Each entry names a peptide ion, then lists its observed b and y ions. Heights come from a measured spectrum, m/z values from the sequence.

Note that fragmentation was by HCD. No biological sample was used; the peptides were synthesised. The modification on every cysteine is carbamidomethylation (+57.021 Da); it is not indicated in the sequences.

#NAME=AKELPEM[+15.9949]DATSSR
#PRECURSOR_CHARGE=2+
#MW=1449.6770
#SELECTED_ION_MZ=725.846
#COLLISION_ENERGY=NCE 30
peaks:
200.139,22 = b2
329.182,21 = b3
349.183,2 = y3
442.266,31 = b4
450.231,1 = y4
505.216,20 = y9 2+
521.268,8 = y5
561.758,13 = y10 2+
626.280,1 = y11 2+
636.295,4 = y6
668.361,2 = b6
690.327,7 = y12 2+
783.330,5 = y7
912.373,4 = y8
930.424,2 = b8
1009.425,100 = y9
1122.510,17 = y10
1251.552,17 = y11

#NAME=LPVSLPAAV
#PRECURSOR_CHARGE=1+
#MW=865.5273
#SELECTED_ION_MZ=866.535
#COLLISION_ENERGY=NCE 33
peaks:
189.123,8 = y2
211.144,37 = b2
260.160,7 = y3
310.213,24 = b3
357.213,100 = y4
397.245,99 = b4
470.297,11 = y5
510.329,23 = b5
607.381,1 = b6
678.419,3 = b7
749.456,1 = b8
753.451,1 = y8

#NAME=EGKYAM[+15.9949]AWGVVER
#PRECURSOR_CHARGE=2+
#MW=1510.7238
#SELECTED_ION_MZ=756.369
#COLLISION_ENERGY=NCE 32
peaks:
175.119,48 = y1
304.162,15 = y2
315.166,17 = b3
403.230,30 = y3
478.230,63 = b4
502.298,11 = y4
549.267,30 = b5
559.320,80 = y5
663.337,30 = y11 2+
691.848,22 = y12 2+
696.302,7 = b6
745.399,83 = y6
767.339,9 = b7
816.436,100 = y7
953.419,2 = b8
963.472,54 = y8
1034.509,89 = y9
1197.572,52 = y10
1208.577,2 = b11

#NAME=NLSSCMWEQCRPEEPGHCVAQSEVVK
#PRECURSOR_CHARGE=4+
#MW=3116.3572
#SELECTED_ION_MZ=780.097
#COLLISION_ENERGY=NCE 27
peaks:
147.113,13 = y1
228.134,38 = b2
246.181,6 = y2
315.166,6 = b3
345.250,5 = y3
561.324,2 = y5
562.229,4 = b5
578.793,6 = y10 2+
655.830,24 = y12 2+
661.312,3 = y17 3+
689.383,3 = y6
703.998,3 = y18 3+
720.351,3 = y13 2+
747.013,9 = y19 3+
760.420,10 = y7
809.039,23 = y20 3+
833.399,4 = y15 2+
852.719,8 = y21 3+
859.488,8 = y8
906.063,18 = y22 3+
911.449,3 = y16 2+
935.073,39 = y23 3+
958.068,10 = b24 3+
964.084,100 = y24 3+
991.465,5 = y17 2+
1019.519,10 = y9
1055.494,7 = y18 2+
1120.015,7 = y19 2+
1213.055,9 = y20 2+
1278.575,5 = y21 2+
1310.652,2 = y12